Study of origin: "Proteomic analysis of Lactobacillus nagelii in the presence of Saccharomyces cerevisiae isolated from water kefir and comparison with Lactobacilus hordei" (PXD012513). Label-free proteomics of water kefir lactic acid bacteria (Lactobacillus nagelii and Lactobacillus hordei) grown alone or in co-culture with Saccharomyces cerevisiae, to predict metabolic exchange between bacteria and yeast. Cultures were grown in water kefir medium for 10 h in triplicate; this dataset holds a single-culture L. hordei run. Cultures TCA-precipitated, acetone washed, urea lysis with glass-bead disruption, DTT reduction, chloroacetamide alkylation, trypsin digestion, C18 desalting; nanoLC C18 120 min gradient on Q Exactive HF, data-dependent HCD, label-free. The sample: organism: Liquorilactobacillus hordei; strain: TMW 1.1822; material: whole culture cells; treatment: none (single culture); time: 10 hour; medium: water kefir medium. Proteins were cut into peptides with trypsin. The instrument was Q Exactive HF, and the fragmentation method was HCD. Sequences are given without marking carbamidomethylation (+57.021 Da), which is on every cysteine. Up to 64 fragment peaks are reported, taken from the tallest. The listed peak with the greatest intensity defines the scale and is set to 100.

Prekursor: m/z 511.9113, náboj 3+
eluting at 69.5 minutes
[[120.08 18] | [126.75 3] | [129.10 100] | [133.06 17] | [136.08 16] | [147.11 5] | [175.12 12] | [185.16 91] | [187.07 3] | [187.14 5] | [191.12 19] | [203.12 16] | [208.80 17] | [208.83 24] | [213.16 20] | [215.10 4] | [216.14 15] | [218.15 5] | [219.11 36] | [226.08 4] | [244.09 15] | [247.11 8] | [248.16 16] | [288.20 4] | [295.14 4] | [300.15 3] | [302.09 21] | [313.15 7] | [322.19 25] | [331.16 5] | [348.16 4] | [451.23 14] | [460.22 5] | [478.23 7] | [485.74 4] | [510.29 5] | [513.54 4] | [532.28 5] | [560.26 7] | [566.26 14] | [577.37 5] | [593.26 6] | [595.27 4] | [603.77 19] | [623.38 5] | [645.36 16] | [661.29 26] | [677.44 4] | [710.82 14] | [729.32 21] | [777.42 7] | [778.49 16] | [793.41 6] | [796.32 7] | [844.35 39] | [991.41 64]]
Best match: LVDSKFDYDEFR (prob. 99%)
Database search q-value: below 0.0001
Protein: DhaL domain-containing protein (BSQ49_07610, A0A3S6QSD2)
Position in protein: 259-270
Species: Liquorilactobacillus hordei
Neutral mass: 1532.712 Da
Order not fixed by the main ion series: none
Ion assignments: y1 = 175.12; y2 = 322.19; y3 = 451.23; y4 = 566.26; y5 = 729.32; y6 = 844.35; y7 = 991.41; y8^2+ = 560.26; y9^2+ = 603.77; y10^2+ = 661.29; y11^2+ = 710.82; b2 = 213.16; a2 = 185.16; int(VD) = 215.10; int(SK) = 216.14; int(DSK-18) = 313.15; int(DSK) = 331.16; int(DSKF) = 478.23; imm(F) = 120.08; imm(Y) = 136.08